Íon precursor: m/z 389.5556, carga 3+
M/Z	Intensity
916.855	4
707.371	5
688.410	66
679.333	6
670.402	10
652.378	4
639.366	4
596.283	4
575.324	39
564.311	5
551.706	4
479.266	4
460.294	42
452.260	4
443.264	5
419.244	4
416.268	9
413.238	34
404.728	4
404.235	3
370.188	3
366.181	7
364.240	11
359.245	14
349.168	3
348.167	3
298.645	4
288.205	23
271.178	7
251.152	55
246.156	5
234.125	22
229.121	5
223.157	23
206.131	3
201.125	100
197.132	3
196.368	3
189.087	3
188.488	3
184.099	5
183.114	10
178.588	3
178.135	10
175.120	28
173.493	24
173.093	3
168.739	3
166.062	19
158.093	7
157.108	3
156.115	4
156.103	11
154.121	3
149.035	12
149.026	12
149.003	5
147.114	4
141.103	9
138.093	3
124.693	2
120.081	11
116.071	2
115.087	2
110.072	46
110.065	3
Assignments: 175.120 y1 +R, 288.205 y2 +L, 359.245 y3 +A, 460.294 y4 +T, 575.324 y5 +D, 688.410 y6 +L, 413.238 y7 2+ +H, 229.121 b2 +DL, 479.266 b4 +LH, 707.371 b6 +LD, 158.093 y1-NH3, 271.178 y2-NH3, 443.264 y4-NH3, 670.402 y6-H2O, 404.235 y7-H2O 2+, 404.728 y7-NH3 2+, 201.125 a2, 173.093 int(TA), 223.157 int(LH-CO), 251.152 int(LH), 364.240 int(LLH), 366.181 int(HLD), 110.072 immonium H
Peptide call: DLLHLDTALR
Match confidence: high, 99%
PTMs: none
Mass error: -0.5 ppm
Explained intensity: 67%
Backbone bonds with an ion: 8 of 9
From protein: EvC complex member EVC (EVC, P57679)
Residues: 220-229

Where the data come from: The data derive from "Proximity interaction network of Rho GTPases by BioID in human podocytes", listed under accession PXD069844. The sample comes from Homo sapiens. Doxycycline-induced BirA-Rho GTPase, 50 uM biotin 16 h, RIPA lysis, streptavidin pulldown, gel stacking band, trypsin digestion, nanoLC 3 h gradient, Orbitrap Fusion HCD, Mascot search. Experimental condition: material: immortalized podocytes, streptavidin pulldown; treatment: BioID bait Rac1; genotype: nucleotide-free mutant. The peptides come from proteins digested with trypsin. Note that the instrument was Orbitrap Fusion.